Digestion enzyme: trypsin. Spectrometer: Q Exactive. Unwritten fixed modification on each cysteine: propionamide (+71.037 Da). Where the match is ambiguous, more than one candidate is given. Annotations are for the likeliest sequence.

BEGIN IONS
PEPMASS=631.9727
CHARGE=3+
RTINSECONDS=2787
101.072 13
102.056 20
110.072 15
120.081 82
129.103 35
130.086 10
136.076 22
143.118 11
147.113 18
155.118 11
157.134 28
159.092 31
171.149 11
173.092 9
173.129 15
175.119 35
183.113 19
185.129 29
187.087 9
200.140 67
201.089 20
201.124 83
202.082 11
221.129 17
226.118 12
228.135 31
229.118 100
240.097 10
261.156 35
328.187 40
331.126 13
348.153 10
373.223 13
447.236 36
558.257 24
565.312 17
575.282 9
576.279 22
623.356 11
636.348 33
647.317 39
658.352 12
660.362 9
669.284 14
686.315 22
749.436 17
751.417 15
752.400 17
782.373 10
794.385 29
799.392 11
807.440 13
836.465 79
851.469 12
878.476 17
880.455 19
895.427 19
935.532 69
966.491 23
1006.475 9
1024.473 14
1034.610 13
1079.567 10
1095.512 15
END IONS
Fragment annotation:
147.113	y1 +K
261.156	y2 +N
447.236	y3 +W
576.279	y4 +E
647.317	y5 +A
794.385	y6 +F
895.427	y7 +T
1024.473	y8 +E
1095.512	y9 +A
228.135	b2 +NL
558.257	b5 +SNE
686.315	b6 +Q
799.392	b7 +L
129.103	y1-18
130.086	y1-17
669.284	b6-17
782.373	b7-17
200.140	a2
331.126	int SNE
348.153	int FAE
101.072	immonium Q
102.056	immonium E
120.081	immonium F
159.092	immonium W
Proposed sequence: NLSNEQLAETFAEWNK, 99%
Modifications: none | Theoretical neutral mass: 1892.8905 Da | Bond coverage: 12 of 15 | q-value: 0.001 | Precursor neutral mass: 1892.896 Da | Cleavage: one end was not made by the enzyme